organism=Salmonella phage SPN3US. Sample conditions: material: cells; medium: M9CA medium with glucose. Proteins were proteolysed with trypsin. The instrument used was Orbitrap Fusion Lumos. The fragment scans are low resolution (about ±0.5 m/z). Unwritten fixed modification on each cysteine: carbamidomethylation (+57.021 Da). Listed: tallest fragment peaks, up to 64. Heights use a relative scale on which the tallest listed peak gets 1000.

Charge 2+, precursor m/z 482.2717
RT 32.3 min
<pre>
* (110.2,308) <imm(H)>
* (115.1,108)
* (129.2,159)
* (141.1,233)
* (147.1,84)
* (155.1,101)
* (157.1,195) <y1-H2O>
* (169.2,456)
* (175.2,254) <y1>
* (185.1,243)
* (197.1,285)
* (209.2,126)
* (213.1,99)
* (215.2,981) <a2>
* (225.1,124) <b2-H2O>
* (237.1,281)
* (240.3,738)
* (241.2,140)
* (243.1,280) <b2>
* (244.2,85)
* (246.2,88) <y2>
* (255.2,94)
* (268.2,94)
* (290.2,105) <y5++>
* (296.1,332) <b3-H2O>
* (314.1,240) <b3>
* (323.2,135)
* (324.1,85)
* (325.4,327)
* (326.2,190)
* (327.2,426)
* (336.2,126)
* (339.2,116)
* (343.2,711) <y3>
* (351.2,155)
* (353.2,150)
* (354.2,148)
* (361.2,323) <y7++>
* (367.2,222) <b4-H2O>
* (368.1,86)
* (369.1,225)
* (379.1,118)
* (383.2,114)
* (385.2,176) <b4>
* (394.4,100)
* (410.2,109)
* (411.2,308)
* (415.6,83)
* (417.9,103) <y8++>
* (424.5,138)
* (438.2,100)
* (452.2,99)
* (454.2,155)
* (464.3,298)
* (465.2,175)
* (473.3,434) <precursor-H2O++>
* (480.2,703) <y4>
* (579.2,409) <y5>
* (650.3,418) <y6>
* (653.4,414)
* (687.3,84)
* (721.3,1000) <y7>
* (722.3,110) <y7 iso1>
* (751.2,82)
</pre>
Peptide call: EIAAVHPAR [confident, 99%]
Theoretical neutral mass: 962.5298 Da; Bond coverage: 8 of 8; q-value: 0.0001; Residues whose order the peaks leave open: none